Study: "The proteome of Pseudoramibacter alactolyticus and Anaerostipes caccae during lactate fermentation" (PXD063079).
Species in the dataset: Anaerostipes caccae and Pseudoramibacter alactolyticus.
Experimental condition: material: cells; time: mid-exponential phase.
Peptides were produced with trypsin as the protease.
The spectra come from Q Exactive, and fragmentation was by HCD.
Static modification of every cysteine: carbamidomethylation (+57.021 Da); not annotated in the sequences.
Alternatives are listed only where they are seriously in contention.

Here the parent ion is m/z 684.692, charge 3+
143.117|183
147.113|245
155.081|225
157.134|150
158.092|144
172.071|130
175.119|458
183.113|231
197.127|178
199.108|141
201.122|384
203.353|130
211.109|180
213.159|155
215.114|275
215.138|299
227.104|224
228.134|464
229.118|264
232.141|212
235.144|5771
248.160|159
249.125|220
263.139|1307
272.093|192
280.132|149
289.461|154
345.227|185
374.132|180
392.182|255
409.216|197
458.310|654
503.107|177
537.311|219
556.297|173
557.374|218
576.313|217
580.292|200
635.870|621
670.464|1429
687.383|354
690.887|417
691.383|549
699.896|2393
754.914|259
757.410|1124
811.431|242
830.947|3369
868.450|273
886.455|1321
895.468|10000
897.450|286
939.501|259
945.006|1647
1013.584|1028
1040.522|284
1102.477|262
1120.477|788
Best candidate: YVEFDQTRPMDLVLIGR
Probability: 99%
PTMs: none
Formula: C92H146N24O27S
Monoisotopic mass: 2051.0510 Da
Explained intensity: 81%
Protein match: 5-dehydro-2-deoxygluconokinase (iolC, B0MIN0)
Location: 12-28
Residues whose order the peaks leave open: T7-R8, P9-D11
Assigned peaks:
158.092 y1-NH3
175.119 y1
201.122 internal VE-CO
211.109 internal VE-H2O
213.159 internal LV
215.114 y2-NH3
229.118 internal VE
232.141 y2
235.144 a2
263.139 b2
345.227 y3
392.182 b3
458.310 y4
557.374 y5
635.870 y11++
670.464 y6
690.887 y12-H2O++
691.383 y12-NH3++
699.896 y12++
757.410 y13++
830.947 y14++
886.455 y15-H2O++
895.468 y15++
945.006 y16++
1013.584 y9